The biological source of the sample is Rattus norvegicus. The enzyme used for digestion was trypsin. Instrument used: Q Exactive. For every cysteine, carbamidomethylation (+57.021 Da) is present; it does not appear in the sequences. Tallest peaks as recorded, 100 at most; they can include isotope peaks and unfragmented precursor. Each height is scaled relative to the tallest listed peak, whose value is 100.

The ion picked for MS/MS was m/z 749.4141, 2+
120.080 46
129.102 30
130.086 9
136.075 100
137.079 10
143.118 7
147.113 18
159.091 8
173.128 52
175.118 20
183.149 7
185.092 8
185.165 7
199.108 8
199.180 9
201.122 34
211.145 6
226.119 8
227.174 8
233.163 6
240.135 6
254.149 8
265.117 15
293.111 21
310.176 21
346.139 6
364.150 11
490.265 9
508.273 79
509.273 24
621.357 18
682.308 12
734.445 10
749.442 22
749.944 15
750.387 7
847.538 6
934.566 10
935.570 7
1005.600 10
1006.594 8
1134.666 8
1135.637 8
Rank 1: SLYEASLLLPTYK (99%)
PTMs: none | Precursor error: +0.7 ppm | Bond coverage: 9 of 12 | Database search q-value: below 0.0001 | Protein match: FAT atypical cadherin 1 (Fat1, A0A8I6AQL3) | Protein positions: 1906-1918 | Residues whose order the peaks leave open: S1-L2, Y3-E4, P10-T11
Fragment matches: 147.113: y1 +K; 310.176: y2 +Y; 508.273: y4 +PT; 621.357: y5 +L; 734.445: y6 +L; 847.538: y7 +L; 934.566: y8 +S; 1005.600: y9 +A; 201.122: b2 +SL; 129.102: y1-H2O; 130.086: y1-NH3; 490.265: y4-H2O; 173.128: a2; 183.149: int(LP-CO); 199.108: int(PT); 199.180: int(LL-CO); 211.145: int(LP); 227.174: int(LL); 265.117: int(TY); 293.111: int(YE); 346.139: int(YEA-H2O); 364.150: int(YEA); 136.075: immonium Y; 137.079: immonium Y M+1; 509.273: y4 M+1; 935.570: y8 M+1